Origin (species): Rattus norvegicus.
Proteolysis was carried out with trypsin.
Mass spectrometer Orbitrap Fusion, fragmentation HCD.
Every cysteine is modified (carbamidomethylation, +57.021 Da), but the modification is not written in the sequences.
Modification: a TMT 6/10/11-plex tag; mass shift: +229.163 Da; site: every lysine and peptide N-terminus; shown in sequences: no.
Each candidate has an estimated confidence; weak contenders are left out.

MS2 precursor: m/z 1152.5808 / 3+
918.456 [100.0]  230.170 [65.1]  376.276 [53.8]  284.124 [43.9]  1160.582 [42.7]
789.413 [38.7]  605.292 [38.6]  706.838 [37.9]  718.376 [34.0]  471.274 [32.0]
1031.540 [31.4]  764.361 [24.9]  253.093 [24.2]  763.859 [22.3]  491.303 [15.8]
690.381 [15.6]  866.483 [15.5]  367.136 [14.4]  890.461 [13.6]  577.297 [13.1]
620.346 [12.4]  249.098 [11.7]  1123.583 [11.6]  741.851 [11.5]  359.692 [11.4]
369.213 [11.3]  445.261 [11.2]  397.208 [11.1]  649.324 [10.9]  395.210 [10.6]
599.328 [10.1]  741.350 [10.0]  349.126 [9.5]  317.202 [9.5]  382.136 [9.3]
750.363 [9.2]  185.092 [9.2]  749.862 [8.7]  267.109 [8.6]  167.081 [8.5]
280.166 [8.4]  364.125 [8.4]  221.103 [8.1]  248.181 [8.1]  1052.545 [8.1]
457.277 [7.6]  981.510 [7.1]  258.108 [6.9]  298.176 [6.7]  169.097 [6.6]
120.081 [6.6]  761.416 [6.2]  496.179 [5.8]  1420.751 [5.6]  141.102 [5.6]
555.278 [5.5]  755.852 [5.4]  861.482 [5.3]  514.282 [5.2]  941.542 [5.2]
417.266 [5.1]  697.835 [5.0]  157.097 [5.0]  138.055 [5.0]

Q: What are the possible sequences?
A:
#1 SQCLAEIEHDNIPADLPSIAADFVEDK (prob. 0.99)

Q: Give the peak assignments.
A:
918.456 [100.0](b_6)  230.170 [65.1](cleaved tag)  376.276 [53.8](y_1)  284.124 [43.9](internal-PAD)  1160.582 [42.7](b_8)
789.413 [38.7](b_5)  605.292 [38.6](b_3)  706.838 [37.9](b_10^2)  718.376 [34.0](b_4)  471.274 [32.0](?)
1031.540 [31.4](b_7)  764.361 [24.9](b_11^2 iso1)  253.093 [24.2](internal-HD)  763.859 [22.3](b_11^2)  491.303 [15.8](y_2)
690.381 [15.6](a_4)  866.483 [15.5](y_5)  367.136 [14.4](internal-HDN)  890.461 [13.6](a_6)  577.297 [13.1](a_3)
620.346 [12.4](y_3)  249.098 [11.7](internal-EH-H2O)  1123.583 [11.6](y_8)  741.851 [11.5](?)  359.692 [11.4](?)
369.213 [11.3](internal-PSIA)  445.261 [11.2](b_2)  397.208 [11.1](internal-IPAD)  649.324 [10.9](b_9^2)  395.210 [10.6](?)
599.328 [10.1](?)  741.350 [10.0](?)  349.126 [9.5](?)  317.202 [9.5](b_1)  382.136 [9.3](internal-EHD)
750.363 [9.2](?)  185.092 [9.2](internal-PS)  749.862 [8.7](?)  267.109 [8.6](internal-EH)  167.081 [8.5](internal-PS-H2O)
280.166 [8.4](internal-LPS-H2O)  364.125 [8.4](internal-EHD-H2O)  221.103 [8.1](?)  248.181 [8.1](?)  1052.545 [8.1](y_7)
457.277 [7.6](?)  981.510 [7.1](y_6)  258.108 [6.9](internal-AAD)  298.176 [6.7](internal-LPS)  169.097 [6.6](internal-PA)
120.081 [6.6](imm F)  761.416 [6.2](a_5)  496.179 [5.8](internal-EHDN)  1420.751 [5.6](y_11)  141.102 [5.6](internal-PA-CO)
555.278 [5.5](internal-PSIAAD)  755.852 [5.4](?)  861.482 [5.3](?)  514.282 [5.2](?)  941.542 [5.2](?)
417.266 [5.1](a_2)  697.835 [5.0](b_10-H2O^2)  157.097 [5.0](internal-PS-CO)  138.055 [5.0](?)

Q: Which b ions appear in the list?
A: b1, b2, b3, b4, b5, b6, b7, b8, b9, b10 and b11.

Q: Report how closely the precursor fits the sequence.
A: The calculated m/z comes out at 1152.5850, for an error of -3.7 ppm.

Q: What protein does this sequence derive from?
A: Albumin (Alb, P02770), residues 311 to 337.

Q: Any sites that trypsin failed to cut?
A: Zero.